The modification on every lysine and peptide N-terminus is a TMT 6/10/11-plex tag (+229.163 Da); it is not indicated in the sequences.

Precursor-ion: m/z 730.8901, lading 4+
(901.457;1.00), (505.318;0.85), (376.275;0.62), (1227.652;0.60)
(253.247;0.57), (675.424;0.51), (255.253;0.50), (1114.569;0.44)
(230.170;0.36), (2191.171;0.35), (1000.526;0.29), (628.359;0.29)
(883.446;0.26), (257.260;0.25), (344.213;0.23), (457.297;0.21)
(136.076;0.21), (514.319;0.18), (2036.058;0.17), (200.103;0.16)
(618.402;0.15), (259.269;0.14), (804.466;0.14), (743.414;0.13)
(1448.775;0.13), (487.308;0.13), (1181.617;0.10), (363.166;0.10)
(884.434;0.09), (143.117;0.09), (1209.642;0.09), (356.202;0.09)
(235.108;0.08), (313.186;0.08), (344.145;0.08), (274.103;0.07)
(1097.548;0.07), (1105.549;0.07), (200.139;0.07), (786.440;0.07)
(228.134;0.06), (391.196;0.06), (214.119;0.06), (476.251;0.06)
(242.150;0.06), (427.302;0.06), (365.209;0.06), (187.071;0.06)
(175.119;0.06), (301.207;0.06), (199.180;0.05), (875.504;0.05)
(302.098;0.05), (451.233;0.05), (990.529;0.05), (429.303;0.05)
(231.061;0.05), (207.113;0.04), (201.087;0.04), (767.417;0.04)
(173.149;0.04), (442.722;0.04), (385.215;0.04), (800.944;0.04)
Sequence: NIGNTGDVNLYAQLIDDAEGLEK
Confidence: almost certain, 99%
PTMs: only the fixed ones; Calculated mass: 2919.5231 Da; Backbone bonds with an ion: 16 of 22; Organism: Pisum sativum; Precursor neutral mass: 2919.531 Da
Annotated peaks: {"y1": 376.28, "y2": 505.32, "y3": 618.40, "y4": 675.42, "y5": 804.47, "y6": 875.50, "y7": 990.53, "y8": 1105.55, "b1": 344.21, "b2": 457.30, "b3": 514.32, "b4": 628.36, "b7": 901.46, "b8": 1000.53, "b9": 1114.57, "b10": 1227.65, "y2-H2O": 487.31, "b7-H2O": 883.45, "b7-NH3": 884.43, "b9-NH3": 1097.55, "b10-H2O": 1209.64, "a2": 429.30, "int(DA)": 187.07, "int(AQ)": 200.10, "int(NL-CO)": 200.14, "int(AE)": 201.09, "int(YA-CO)": 207.11, "int(VN)": 214.12, "int(NL)": 228.13, "int(DD)": 231.06, "int(YA)": 235.11, "int(QL)": 242.15, "int(TGD)": 274.10, "int(DDA)": 302.10, "int(AQL)": 313.19, "int(IDD)": 344.15, "int(YAQ)": 363.17, "int(NLY)": 391.20, "int(LYAQ)": 476.25, "imm. Y": 136.08, "intact tag": 230.17}

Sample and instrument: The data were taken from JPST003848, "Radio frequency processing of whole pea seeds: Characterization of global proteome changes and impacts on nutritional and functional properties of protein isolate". Taxonomy: Lathyrus oleraceus subsp. oleraceus. Recorded for this sample: material: seed protein isolate. Protein cleavage by trypsin. Spectrometer: Q Exactive.